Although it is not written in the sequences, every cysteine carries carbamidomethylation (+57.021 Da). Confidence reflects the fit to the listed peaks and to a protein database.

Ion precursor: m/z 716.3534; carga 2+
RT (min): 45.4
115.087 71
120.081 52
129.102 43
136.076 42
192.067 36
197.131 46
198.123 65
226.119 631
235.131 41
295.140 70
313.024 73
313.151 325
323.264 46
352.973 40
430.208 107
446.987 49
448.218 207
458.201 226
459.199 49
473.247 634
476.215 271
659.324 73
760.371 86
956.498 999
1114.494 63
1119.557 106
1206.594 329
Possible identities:
  PQSYPVTWPGSGR (almost certain, 99%)
Chemical formula: C65H94N18O19
Calculated monoisotopic mass: 1430.6943 Da
Intensity explained: 86%
Bond coverage: 6 of 12
Protein: Protein FAM163A (FAM163A, Q96GL9)
Location: 142-154
Taxon: Homo sapiens
Precursor neutral mass: 1430.692 Da
Residues whose order the peaks leave open: P1-Q2, P5-V6, P9-R13
Peak identities: y5 at 473.247; y6 at 659.324; y7 at 760.371; y9 at 956.498; y10 at 1119.557; y11 at 1206.594; b2 at 226.119; b3 at 313.151; b4 at 476.215; b3-H2O at 295.140; b4-H2O at 458.201; a2 at 198.123; a4 at 448.218; PV internal at 197.131; immonium Y at 136.076

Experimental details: This sample is of Homo sapiens origin. How were the ions fragmented? By HCD.